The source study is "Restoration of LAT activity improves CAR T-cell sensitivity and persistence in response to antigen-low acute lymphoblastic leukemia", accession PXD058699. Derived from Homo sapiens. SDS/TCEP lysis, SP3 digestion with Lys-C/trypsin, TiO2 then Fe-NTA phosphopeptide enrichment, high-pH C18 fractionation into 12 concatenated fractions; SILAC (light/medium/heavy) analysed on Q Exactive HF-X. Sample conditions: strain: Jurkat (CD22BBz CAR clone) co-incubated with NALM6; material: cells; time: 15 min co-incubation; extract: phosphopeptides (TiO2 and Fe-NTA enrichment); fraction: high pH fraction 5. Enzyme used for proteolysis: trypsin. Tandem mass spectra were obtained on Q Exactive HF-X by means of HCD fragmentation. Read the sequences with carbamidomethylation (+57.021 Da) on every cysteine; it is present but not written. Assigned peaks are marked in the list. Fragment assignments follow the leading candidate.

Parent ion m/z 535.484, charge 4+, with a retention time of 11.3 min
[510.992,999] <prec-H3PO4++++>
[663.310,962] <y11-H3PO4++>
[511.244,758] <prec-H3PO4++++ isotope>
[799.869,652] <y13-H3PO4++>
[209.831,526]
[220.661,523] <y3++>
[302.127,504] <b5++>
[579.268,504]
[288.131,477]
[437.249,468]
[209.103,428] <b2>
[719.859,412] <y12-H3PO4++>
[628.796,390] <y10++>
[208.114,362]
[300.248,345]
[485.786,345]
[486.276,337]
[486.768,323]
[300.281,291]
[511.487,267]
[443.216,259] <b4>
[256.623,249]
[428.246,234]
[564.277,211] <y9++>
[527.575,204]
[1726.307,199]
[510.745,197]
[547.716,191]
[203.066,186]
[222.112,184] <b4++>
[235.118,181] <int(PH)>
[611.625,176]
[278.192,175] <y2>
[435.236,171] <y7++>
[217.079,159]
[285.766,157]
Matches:
1. HAPHCLS[+79.9663]EEEGEQDR[+6.0201]PR[+6.0201] - almost certain, 99%
Formula: C70[13C]12H128N29O34PS
Matched intensity: 52%
Backbone bonds with an ion: 8 of 16
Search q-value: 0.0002
Source protein: DnaJ homolog subfamily B member 6 (DNAJB6, O75190)
Location: 271-287
Taxon: Homo sapiens
Measured neutral mass: 2137.907 Da